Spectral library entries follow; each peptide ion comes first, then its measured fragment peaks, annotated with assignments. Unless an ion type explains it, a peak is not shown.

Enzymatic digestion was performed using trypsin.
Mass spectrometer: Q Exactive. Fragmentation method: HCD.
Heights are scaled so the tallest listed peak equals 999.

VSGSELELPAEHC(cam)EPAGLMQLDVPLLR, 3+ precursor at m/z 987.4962
101.071;355 Q immonium,
110.072;140 H immonium,
159.113;172 a2,
169.097;121 b2-18,
175.120;327 y1,
187.108;204 b2,
226.119;205 b3-18,
242.150;175 AGL internal,
361.135;132 SGSE internal,
460.201;108 b5,
498.340;559 y4,
597.410;700 y5,
684.324;113 b7-18,
702.332;154 b7,
712.435;477 y6,
815.412;110 b8,
825.524;335 y7,
924.975;141 y16^2+,
953.583;336 y8,
1073.546;999 y19^2+,
1084.627;327 y9,
1130.093;305 y20^2+,
1186.104;136 y21-17^2+,
1194.616;206 y21^2+,
1251.157;178 y22^2+,
1254.732;173 y11,
1315.679;122 y23^2+,
1325.747;116 y12,
1387.700;106 y25^2+,
1422.818;405 y13
P(correct): 99%

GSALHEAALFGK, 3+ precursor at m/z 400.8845
102.056;91 E immonium,
110.072;952 H immonium,
117.066;442 a2,
120.081;999 F immonium,
129.103;821 y1-18,
130.087;406 y1-17,
145.061;304 b2,
147.113;608 y1,
186.124;145 y2-18,
187.109;79 y2-17,
198.088;44 b3-18,
204.135;525 y2,
322.188;208 ALH internal,
351.203;463 y3,
380.193;54 LHE internal,
409.183;47 HEAA internal,
436.736;692 y8^2+,
464.285;147 y4,
493.282;210 y9^2+,
528.797;237 y10^2+,
535.326;159 y5,
606.360;194 y6,
735.405;319 y7,
872.462;146 y8
P(correct): 99%